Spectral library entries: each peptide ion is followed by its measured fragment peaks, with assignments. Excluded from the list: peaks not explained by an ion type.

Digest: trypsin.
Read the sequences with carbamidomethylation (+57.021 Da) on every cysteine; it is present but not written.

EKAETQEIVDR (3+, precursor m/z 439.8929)
m=101.071 h=91 "immonium Q"
m=102.055 h=197 "a1"
m=158.092 h=45 "y1-NH3"
m=173.092 h=39 "internal-AE-CO"
m=175.119 h=610 "y1"
m=195.112 h=20 "y3 2+"
m=201.087 h=47 "internal-AE"
m=203.102 h=169 "internal-ET-CO"
m=212.103 h=20 "internal-TQ-H2O"
m=213.087 h=57 "internal-ET-H2O"
m=215.139 h=78 "internal-EI-CO"
m=230.113 h=55 "internal-TQ"
m=231.097 h=87 "internal-ET"
m=240.134 h=149 "b2-H2O"
m=243.134 h=40 "internal-EI"
m=251.653 h=32 "y4 2+"
m=258.144 h=20 "b2"
m=273.118 h=137 "y2-NH3"
m=290.145 h=298 "y2"
m=302.134 h=36 "internal-AET"
m=311.171 h=109 "b3-H2O"
m=329.182 h=52 "b3"
m=341.145 h=32 "internal-ETQ-H2O"
m=359.156 h=37 "internal-ETQ"
m=372.186 h=64 "y3-NH3"
m=389.214 h=999 "y3"
m=458.224 h=55 "b4"
m=502.298 h=606 "y4"
m=541.260 h=85 "b5-H2O"
m=613.330 h=126 "y5-H2O"
m=631.340 h=417 "y5"
m=669.320 h=47 "b6-H2O"
m=687.328 h=49 "b6"
m=742.373 h=87 "y6-NH3"
m=759.392 h=51 "y6"
m=798.363 h=41 "b7-H2O"
m=799.352 h=19 "b7-NH3"
m=816.372 h=36 "b7"
m=860.439 h=20 "y7"
Match probability: 99%

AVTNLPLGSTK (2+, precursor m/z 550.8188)
m=129.102 h=307 "y1-H2O"
m=130.086 h=66 "y1-NH3"
m=143.118 h=592 "a2"
m=147.112 h=85 "y1"
m=171.113 h=228 "b2"
m=201.123 h=74 "internal-VT"
m=216.097 h=258 "internal-TN"
m=386.201 h=54 "b4"
m=392.213 h=93 "y4"
m=505.296 h=90 "y5"
m=584.340 h=88 "y6-H2O"
m=602.349 h=999 "y6"
m=715.436 h=233 "y7"
m=829.475 h=79 "y8"
m=930.525 h=326 "y9"
Match probability: 99%

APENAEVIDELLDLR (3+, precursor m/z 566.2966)
m=102.055 h=125 "immonium E"
m=158.092 h=40 "y1-NH3"
m=175.119 h=238 "y1"
m=199.180 h=55 "internal-LL-CO"
m=201.123 h=46 "internal-EV-CO"
m=215.138 h=34 "internal-EL-CO"
m=217.081 h=100 "internal-DE-CO"
m=227.102 h=39 "internal-PE"
m=227.173 h=33 "internal-LL"
m=229.118 h=132 "internal-EV"
m=243.133 h=31 "internal-EL"
m=245.076 h=140 "internal-DE"
m=288.202 h=999 "y2"
m=341.145 h=91 "internal-PEN"
m=371.210 h=52 "y6-NH3 2+"
m=403.229 h=311 "y3"
m=412.181 h=140 "b4"
m=483.217 h=59 "b5"
m=516.313 h=499 "y4"
m=541.223 h=116 "internal-PENAE"
m=595.235 h=35 "b6-NH3"
m=612.257 h=233 "b6"
m=629.395 h=331 "y5"
m=640.290 h=55 "internal-PENAEV"
m=683.332 h=50 "a7"
m=693.321 h=38 "b7-H2O"
m=694.302 h=38 "b7-NH3"
m=711.327 h=226 "b7"
m=758.437 h=166 "y6"
m=824.409 h=95 "b8"
m=873.466 h=390 "y7"
m=939.435 h=94 "b9"
Match probability: 99%

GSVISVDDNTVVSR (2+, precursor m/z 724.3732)
m=145.060 h=11 "b2"
m=159.112 h=40 "internal-SV-CO"
m=173.128 h=11 "internal-IS-CO"
m=175.119 h=62 "y1"
m=185.165 h=50 "internal-VI-CO"
m=187.107 h=11 "internal-SV"
m=201.123 h=56 "internal-IS"
m=213.159 h=12 "internal-VI"
m=216.134 h=22 "a3"
m=226.118 h=525 "b3-H2O"
m=244.129 h=235 "b3"
m=282.180 h=37 "internal-SVI-H2O"
m=300.191 h=11 "internal-SVI"
m=329.217 h=75 "a4"
m=357.212 h=51 "b4"
m=416.249 h=22 "a5"
m=426.232 h=34 "b5-H2O"
m=444.243 h=21 "b5"
m=460.287 h=28 "y4"
m=561.332 h=43 "y5"
m=675.376 h=122 "y6"
m=790.403 h=194 "y7"
m=887.417 h=11 "b9"
m=905.429 h=531 "y8"
m=1004.498 h=324 "y9"
m=1073.521 h=77 "y10-H2O"
m=1091.530 h=999 "y10"
m=1186.601 h=25 "b12"
m=1204.614 h=209 "y11"
Match probability: 99%